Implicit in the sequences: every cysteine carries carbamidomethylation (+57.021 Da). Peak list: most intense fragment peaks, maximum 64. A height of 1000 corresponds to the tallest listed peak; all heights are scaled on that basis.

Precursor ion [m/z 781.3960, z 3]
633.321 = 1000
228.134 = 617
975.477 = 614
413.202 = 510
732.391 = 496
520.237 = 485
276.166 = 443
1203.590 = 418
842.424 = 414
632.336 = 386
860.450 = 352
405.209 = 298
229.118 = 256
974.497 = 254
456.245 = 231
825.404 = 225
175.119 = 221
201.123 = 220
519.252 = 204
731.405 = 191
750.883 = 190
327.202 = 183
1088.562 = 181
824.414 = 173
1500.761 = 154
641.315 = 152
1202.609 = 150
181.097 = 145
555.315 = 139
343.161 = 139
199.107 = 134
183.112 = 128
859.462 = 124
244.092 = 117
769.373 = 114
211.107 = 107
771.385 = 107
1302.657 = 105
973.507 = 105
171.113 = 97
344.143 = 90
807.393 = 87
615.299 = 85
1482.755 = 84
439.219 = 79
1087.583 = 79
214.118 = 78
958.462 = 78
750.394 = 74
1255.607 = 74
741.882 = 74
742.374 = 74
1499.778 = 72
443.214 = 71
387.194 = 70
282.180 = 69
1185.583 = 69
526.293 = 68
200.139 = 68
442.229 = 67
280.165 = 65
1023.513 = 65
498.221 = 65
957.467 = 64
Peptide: LNVEVDTAPTVDLN[Deamidated]QVLN[Deamidated]ETR - 80%; else LNVEVDTAPTVDLN[Deamidated]Q[Deamidated]VLNETR - 15%
Species: Homo sapiens
Fragment matches, taking the likeliest candidate: 175.12 -> y1, 276.17 -> y2, 405.21 -> y3, 520.24 -> y4, 633.32 -> y5, 732.39 -> y6, 860.45 -> y7, 975.48 -> y8, 1088.56 -> y9, 1203.59 -> y10, 1302.66 -> y11, 1500.76 -> y13, 750.88 -> y13++, 228.13 -> b2, 327.20 -> b3, 456.25 -> b4, 555.32 -> b5, 771.39 -> b7, 842.42 -> b8, 1482.76 -> b14, 387.19 -> y3-H2O, 957.47 -> y8-H2O, 958.46 -> y8-NH3, 1185.58 -> y10-H2O, 741.88 -> y13-H2O++, 742.37 -> y13-NH3++, 211.11 -> b2-NH3, 439.22 -> b4-NH3, 824.41 -> b8-H2O, 825.40 -> b8-NH3, 1023.51 -> b10-NH3, 200.14 -> a2, 171.11 -> PT-CO internal, 181.10 -> PT-H2O internal, 183.11 -> TV-H2O internal, 199.11 -> PT internal, 201.12 -> TV internal, 214.12 -> NV internal, 229.12 -> VE internal, 244.09 -> N[Deamidated]Q internal, 343.16 -> NVE internal, 413.20 -> PTVD internal, 442.23 -> NVEV internal, 443.21 -> VEVD internal, 641.32 -> PTVDLN[Deamidated] internal

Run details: The analysed material came from Homo sapiens. Digestion enzyme: trypsin. Instrument used: Q Exactive. Fragmentation used: HCD.